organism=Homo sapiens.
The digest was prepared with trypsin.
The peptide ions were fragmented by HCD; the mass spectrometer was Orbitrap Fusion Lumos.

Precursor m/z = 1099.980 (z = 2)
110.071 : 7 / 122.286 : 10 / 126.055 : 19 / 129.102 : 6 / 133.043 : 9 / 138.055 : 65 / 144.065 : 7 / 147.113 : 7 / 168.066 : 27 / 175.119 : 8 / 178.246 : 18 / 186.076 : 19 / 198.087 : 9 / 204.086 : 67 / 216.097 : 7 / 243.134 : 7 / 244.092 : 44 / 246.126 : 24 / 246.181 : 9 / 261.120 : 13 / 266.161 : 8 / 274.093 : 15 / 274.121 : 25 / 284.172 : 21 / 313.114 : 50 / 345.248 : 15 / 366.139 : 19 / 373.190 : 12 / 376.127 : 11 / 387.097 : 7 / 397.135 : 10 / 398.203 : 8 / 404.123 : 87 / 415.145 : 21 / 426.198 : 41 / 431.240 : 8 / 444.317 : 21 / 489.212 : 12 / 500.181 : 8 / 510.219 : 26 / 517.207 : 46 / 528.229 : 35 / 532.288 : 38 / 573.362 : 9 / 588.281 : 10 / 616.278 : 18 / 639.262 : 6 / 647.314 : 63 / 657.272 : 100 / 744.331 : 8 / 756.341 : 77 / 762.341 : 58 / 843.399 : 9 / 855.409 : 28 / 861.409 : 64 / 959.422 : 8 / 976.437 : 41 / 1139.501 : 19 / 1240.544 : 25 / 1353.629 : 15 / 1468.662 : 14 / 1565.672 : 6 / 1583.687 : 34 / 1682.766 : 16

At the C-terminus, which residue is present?
Residue: lysine (K).

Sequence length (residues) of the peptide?
18 amino acid residues.

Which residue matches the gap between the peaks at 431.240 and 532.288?
For a gap of 101.048, the match is threonine (T), with residue mass 101.048.

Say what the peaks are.
147.11 → y1 +K
284.17 → y2 +H
431.24 → y3 +F
532.29 → y4 +T
647.31 → y5 +D
762.34 → y6 +N(+0.98)
861.41 → y7 +V
976.44 → y8 +N(+0.98)
1139.50 → y9 +Y
1240.54 → y10 +T
1353.63 → y11 +I
1468.66 → y12 +D
1583.69 → y13 +D
1682.77 → y14 +V
244.09 → b2 +DQ
404.12 → b3 +C(+57.02)
517.21 → b4 +I
616.28 → b5 +V
959.42 → b8 +DDI
129.10 → y1-H2O
266.16 → y2-H2O
744.33 → y6-H2O
843.40 → y7-H2O
1565.67 → y13-H2O
387.10 → b3-NH3
500.18 → b4-NH3
216.10 → a2
376.13 → a3
489.21 → a4
588.28 → a5
246.13 → int(C(+57.02)I-CO)
274.12 → int(C(+57.02)I)
373.19 → int(C(+57.02)IV)
110.07 → immonium H
133.04 → immonium C(cam)

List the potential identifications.
DQC(+57.02)IVDDITYN(+0.98)VN(+0.98)DTFHK, secure